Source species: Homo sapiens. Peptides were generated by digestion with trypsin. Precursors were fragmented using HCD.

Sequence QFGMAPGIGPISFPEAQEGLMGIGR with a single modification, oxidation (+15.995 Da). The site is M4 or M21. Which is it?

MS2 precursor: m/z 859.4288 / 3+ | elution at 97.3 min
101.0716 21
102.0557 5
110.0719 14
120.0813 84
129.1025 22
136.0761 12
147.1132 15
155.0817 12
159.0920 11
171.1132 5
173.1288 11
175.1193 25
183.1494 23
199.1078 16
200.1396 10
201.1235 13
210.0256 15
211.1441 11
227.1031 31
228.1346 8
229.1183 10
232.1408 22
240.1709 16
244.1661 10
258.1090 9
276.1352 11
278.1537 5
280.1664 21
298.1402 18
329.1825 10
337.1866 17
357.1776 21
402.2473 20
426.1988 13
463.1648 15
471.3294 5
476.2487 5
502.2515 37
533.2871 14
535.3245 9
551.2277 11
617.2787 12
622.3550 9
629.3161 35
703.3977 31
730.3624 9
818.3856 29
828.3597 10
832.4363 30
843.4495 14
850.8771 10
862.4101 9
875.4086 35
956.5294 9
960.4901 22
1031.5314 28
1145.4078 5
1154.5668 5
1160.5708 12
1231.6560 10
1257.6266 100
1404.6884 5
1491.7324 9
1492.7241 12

The ions y12++ at 629.3161, b9 at 875.4086 and y12 at 1257.6266 fit M4 and not M21. site: M4 | peptide: QFGM(+15.99)APGIGPISFPEAQEGLMGIGR.

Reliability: very high, 99%
Peak annotations: 175.1193 is y1 | 232.1408 is y2 | 402.2473 is y4 | 533.2871 is y5 | 703.3977 is y7 | 832.4363 is y8 | 960.4901 is y9 | 1031.5314 is y10 | 1160.5708 is y11 | 1257.6266 is y12 | 629.3161 is y12++ | 1404.6884 is y13 | 1491.7324 is y14 | 276.1352 is b2 | 551.2277 is b5 | 818.3856 is b8 | 875.4086 is b9 | 463.1648 is b4-NH3 | 1154.5668 is b12-H2O | 101.0716 is a1 | 155.0817 is PG internal | 171.1132 is GI internal | 173.1288 is IS-CO internal | 183.1494 is PI-CO internal | 199.1078 is PE-CO internal | 201.1235 is IS internal | 211.1441 is PI internal | 227.1031 is PE internal | 228.1346 is GIG internal | 258.1090 is QE internal | 298.1402 is PEA internal | 426.1988 is PEAQ internal | 535.3245 is PGIGPI internal | 102.0557 is imm(E) | 120.0813 is imm(F) | 1492.7241 is y14 13C